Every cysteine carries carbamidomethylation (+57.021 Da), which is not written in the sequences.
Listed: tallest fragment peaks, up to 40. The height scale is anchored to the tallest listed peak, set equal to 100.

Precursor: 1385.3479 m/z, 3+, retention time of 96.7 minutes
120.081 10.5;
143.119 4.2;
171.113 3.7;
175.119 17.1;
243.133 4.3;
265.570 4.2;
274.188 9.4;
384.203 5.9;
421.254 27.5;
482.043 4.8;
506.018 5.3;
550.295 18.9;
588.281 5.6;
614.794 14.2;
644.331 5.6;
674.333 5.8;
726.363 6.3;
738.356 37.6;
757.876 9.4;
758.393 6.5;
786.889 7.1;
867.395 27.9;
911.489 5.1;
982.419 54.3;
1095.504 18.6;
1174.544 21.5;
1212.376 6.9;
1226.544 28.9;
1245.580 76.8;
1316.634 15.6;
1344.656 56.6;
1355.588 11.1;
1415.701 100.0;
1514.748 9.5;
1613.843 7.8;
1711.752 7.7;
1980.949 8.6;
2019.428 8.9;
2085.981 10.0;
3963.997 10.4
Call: VFHNIDTEFAAVAVVGVGLEGIGFNELEMLDEGMEFVR - firm
Error: +1.0 ppm | Matched intensity: 87% | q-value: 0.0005 | Stretches of unproven order: V1-H3, N4-D6, T7-A10, G16-E20, G21-F24, N25-L27, G33-M34
Labelled peaks: imm. F 120.081, internal-AV-28 143.119, internal-AV 171.113, y1 175.119, internal-LE 243.133, y2 274.188, b3 384.203, y3 421.254, y4 550.295, b11-17^2 614.794, b6 726.363, y6 738.356, b14^2 757.876, y7 867.395, y8 982.419, y9 1095.504, b10 1174.544, y10 1226.544, b11 1245.580, b12 1344.656, y11 1355.588, b13 1415.701, b14 1514.748, b15 1613.843, y14 1711.752, y37-17^2 2019.428, y18 2085.981

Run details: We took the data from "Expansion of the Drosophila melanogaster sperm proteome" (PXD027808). Sample origin: Drosophila melanogaster. Recorded for this sample: strain: w1118; material: sperm from seminal vesicles; time: 7 days old; medium: cornmeal medium. The digest was prepared with trypsin. Instrument | Q Exactive.